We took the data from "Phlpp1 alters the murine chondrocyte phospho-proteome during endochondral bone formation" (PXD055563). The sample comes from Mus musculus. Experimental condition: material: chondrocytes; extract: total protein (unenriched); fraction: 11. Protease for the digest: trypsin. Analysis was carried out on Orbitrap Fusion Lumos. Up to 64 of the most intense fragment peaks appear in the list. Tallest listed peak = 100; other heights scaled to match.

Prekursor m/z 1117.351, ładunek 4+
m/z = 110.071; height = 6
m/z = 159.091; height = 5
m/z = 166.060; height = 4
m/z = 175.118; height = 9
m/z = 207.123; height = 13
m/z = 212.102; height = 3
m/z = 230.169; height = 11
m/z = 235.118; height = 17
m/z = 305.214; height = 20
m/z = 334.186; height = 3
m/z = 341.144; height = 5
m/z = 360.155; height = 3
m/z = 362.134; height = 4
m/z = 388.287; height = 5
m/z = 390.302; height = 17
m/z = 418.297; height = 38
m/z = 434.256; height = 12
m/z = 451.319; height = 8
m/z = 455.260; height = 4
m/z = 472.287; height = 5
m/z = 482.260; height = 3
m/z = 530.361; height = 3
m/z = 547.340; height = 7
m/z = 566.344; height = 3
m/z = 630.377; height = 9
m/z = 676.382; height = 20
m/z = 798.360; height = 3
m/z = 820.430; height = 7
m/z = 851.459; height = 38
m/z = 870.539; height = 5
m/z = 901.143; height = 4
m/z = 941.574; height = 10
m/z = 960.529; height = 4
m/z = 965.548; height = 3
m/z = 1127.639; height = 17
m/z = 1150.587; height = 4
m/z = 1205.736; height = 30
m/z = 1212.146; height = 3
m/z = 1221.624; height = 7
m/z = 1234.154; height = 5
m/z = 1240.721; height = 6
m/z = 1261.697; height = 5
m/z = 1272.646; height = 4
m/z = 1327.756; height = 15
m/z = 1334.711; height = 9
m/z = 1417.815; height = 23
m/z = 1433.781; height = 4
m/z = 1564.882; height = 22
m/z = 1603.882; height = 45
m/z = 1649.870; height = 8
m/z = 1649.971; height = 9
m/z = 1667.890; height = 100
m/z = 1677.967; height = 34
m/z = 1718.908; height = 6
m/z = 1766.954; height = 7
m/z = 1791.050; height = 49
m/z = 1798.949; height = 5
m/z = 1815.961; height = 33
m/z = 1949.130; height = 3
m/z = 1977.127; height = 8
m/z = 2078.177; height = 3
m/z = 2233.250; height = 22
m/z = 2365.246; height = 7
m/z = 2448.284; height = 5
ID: [TMTpro]-EIEPK[TMTpro]PDFILWTGDDTPHVPNESLGEAAVLAIVER
Match confidence: 99%
Molecular formula: C190[13C]14H319N45[15N]4O62 | Calculated mass: 4465.3666 Da | Share of listed intensity explained: 60% | Backbone bonds with an ion: 19 of 34 | Protein match: Acid sphingomyelinase-like phosphodiesterase 3b (Smpdl3b, P58242) | Taxon: Mus musculus | Measured neutral mass: 4465.375 Da
Annotated peaks: 110.07 H immonium, 159.09 W immonium, 175.12 y1, 207.12 int PH-28, 212.10 int PN, 235.12 int PH, 305.21 tag ion, 334.19 int PHV, 341.14 int PNE, 360.16 int PDF, 434.26 b1, 530.36 int PK[TMTpro], 547.34 b2, 676.38 b3, 870.54 y8, 941.57 y9, 1127.64 y11, 1205.74 b5, 1240.72 y12, 1327.76 y13, 1417.82 b7, 1564.88 b8, 1649.87 y16-18, 1649.97 a9, 1667.89 y16, 1677.97 b9, 1766.95 y17, 1791.05 b10, 1949.13 a11, 1977.13 b11, 2078.18 b12, 2365.25 b15, 2448.28 b16-18